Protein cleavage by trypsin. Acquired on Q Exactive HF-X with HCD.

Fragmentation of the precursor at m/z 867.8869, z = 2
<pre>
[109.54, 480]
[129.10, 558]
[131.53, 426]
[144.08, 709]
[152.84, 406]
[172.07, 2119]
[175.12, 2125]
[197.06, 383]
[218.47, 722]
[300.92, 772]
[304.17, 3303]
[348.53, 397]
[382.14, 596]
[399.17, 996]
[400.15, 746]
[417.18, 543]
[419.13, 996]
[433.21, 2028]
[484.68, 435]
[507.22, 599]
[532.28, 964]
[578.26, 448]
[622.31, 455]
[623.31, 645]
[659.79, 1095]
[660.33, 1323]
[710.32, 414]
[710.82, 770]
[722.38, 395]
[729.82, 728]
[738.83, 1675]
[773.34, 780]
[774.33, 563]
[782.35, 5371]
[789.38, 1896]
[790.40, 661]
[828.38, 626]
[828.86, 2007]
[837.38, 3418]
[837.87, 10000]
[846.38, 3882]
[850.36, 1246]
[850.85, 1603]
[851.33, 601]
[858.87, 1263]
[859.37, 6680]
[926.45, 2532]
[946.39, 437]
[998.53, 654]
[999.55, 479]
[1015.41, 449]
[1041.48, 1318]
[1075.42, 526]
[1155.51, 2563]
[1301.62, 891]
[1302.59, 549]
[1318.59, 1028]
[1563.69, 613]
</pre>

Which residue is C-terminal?
That is arginine (R).

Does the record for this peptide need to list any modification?
Yes. Modification entry: carbamylation on the N-terminus.

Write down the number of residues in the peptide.
Residues: 14.

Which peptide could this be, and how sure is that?
1. (carb)-QSGTYNDHEQVEER	0.85
2. other	0.15

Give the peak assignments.
- y1, 175.12
- y2, 304.17
- y3, 433.21
- y4, 532.28
- y5, 660.33
- y6, 789.38
- y7, 926.45
- y8, 1041.48
- y9, 1155.51
- y9++, 578.26
- y10, 1318.59
- y10++, 659.79
- y11++, 710.32
- y12++, 738.83
- y13, 1563.69
- y13++, 782.35
- b1, 172.07
- b4, 417.18
- b9, 1075.42
- y12-H2O++, 729.82
- y13-H2O++, 773.34
- b4-H2O, 399.17
- b4-NH3, 400.15
- a1, 144.08
- parent-H2O++, 858.87
- parent-NH3++, 859.37
- int. DHE, 382.14

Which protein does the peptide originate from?
Large ribosomal subunit assembly factor BipA (typA, A0A1D2L7H3, Brochothrix thermosphacta), residues 30 to 43.

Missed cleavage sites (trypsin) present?
Missed sites: 0.

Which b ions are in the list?
b1, b4 and b9.

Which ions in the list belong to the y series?
y1, y2, y3, y4, y5, y6, y7, y8, y9, y10, y11, y12 and y13.